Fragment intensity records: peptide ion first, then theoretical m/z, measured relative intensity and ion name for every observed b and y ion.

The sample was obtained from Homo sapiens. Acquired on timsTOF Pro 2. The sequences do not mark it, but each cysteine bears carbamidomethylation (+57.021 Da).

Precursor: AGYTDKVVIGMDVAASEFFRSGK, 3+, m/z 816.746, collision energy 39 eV
291.1663=9 [y3]
292.1292=8 [b3]
371.2057=10 [y6++]
393.1768=26 [b4]
417.7214=7 [b8++]
435.7271=6 [y7++]
447.2674=27 [y4]
474.2635=5 [b9++]
479.2431=17 [y8++]
502.7742=9 [b10++]
508.2038=22 [b5]
514.7616=42 [y9++]
550.2802=56 [y10++]
568.2944=21 [b11++]
594.3358=32 [y5]
599.8144=31 [y11++]
625.8079=90 [b12++]
636.2988=18 [b6]
657.3279=17 [y12++]
675.3421=43 [b13++]
710.8607=21 [b14++]
722.8481=11 [y13++]
735.3672=49 [b7]
741.4042=55 [y6]
746.3792=13 [b15++]
751.3588=51 [y14++]
789.8953=11 [b16++]
807.9009=32 [y15++]
834.4356=45 [b8]
854.4166=5 [b17++]
857.4351=41 [y16++]
870.4468=37 [y7]
906.9693=37 [y17++]
927.9507=5 [b18++]
947.5197=59 [b9]
957.4789=100 [y8]
971.0168=32 [y18++]
1001.4850=5 [b19++]
1004.5411=31 [b10]
1028.5160=75 [y9]
1028.5303=100 [y19++]
1079.0541=18 [y20++]
1079.5355=17 [b20++]
1099.5531=80 [y10]
1123.0515=5 [b21++]
1135.5817=12 [b11]
1151.5623=9 [b22++]
1160.5857=5 [y21++]
1189.0964=7 [y22++]
1198.6215=13 [y11]
1250.6085=35 [b12]
1313.6484=6 [y12]
1349.6770=14 [b13]
1420.7141=6 [b14]
1444.6890=3 [y13]
1491.7512=7 [b15]
1501.7104=12 [y14]
1578.7832=3 [b16]
1614.7944=4 [y15]

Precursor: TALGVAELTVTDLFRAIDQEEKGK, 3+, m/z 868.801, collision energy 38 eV
286.1761=100 [b3]
343.1976=55 [b4]
442.2660=80 [b5]
513.3031=32 [b6]
642.3457=85 [b7]
717.3910=82 [y12++]
718.3730=22 [y6]
755.4298=38 [b8]
833.4000=48 [y7]
874.9625=6 [y15++]
925.4863=56 [y16++]
955.5459=49 [b10]
982.0284=66 [y17++]
1046.5497=65 [y18++]
1082.0682=84 [y19++]
1131.6024=13 [y20++]
1160.1132=94 [y21++]
1216.6552=87 [y22++]
1649.8494=29 [y14]

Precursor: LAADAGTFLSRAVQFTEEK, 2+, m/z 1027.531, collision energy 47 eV
506.2457=22 [y4]
600.2988=10 [b7]
653.3141=32 [y5]
781.3727=65 [y6]
951.4782=100 [y8]
1103.5844=74 [b11]
1273.6899=56 [b13]
1401.7485=58 [b14]

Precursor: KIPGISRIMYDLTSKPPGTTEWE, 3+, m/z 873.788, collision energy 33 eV
242.1863=65 [b2]
334.1397=51 [y2]
580.3364=44 [b10++]
637.8499=48 [b11++]
694.3920=77 [b12++]
744.9158=60 [b13++]
852.4793=50 [b15++]
865.5618=20 [b8]
877.9008=24 [y15++]
916.4047=46 [y8]
1056.0093=26 [y18++]
1112.5514=36 [y19++]
1143.6117=38 [b21++]
1189.5885=100 [y21++]
1236.6514=24 [b22++]
1246.1305=26 [y22++]
1345.6635=12 [y12]

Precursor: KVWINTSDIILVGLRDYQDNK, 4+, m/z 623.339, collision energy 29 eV
261.1557=46 [y2]
526.2620=55 [y8++]
554.7727=100 [y9++]
604.3069=39 [y10++]
641.3770=19 [b5]
660.8489=67 [y11++]
691.9058=54 [b12++]
717.3910=62 [y12++]
742.4246=40 [b6]
773.9330=51 [y13++]
829.4567=42 [b7]
831.4465=28 [y14++]
944.4836=32 [b8]
1057.5676=64 [b9]
1170.6517=12 [b10]

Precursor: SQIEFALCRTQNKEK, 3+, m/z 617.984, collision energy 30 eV
216.0979=12 [b2]
329.1819=6 [b3]
404.2504=12 [y3]
452.2540=9 [y7++]
458.2245=13 [b4]
532.2693=19 [y8++]
588.8113=8 [y9++]
605.2930=14 [b5]
624.3299=16 [y10++]
646.3519=12 [y5]
697.8641=42 [y11++]
747.3995=6 [y6]
762.3854=32 [y12++]
818.9274=100 [y13++]
853.4200=11 [b14++]
1063.5312=13 [y8]

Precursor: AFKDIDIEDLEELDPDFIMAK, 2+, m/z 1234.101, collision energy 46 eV
462.2745=100 [y4]
575.3188=95 [b5]
609.3429=63 [y5]
690.3457=57 [b6]
821.4226=89 [y7]
932.4724=47 [b8]
936.4495=33 [y8]
1307.6188=47 [y11]
1531.7527=10 [b13]
1646.7795=61 [b14]
1664.7723=8 [y14]

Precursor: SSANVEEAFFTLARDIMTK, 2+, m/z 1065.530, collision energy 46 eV
248.1605=37 [y2]
360.1514=90 [b4]
459.2198=100 [b5]
717.3050=38 [b7]
834.4502=47 [y7]
1048.5819=40 [y9]
1195.6504=53 [y10]
1638.7759=20 [b15]

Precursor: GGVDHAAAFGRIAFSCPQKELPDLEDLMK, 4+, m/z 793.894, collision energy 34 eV
391.2374=58 [y3]
466.2045=70 [b5]
480.7390=88 [y8++]
506.2643=50 [y4]
537.2416=52 [b6]
576.7991=70 [b12++]
608.2787=52 [b7]
635.3069=49 [y5]
679.3158=61 [b8]
685.8518=59 [b14++]
729.3679=47 [b15++]
729.8791=57 [y12++]
778.4055=61 [y13++]
809.3832=100 [b16++]
863.4179=6 [y7]
883.4057=39 [b10]
921.9388=99 [b18++]
960.4706=67 [y8]
985.9863=80 [b19++]
1073.5547=43 [y9]
1145.5822=5 [y19++]
1202.5973=37 [y10]
1269.6316=77 [b24++]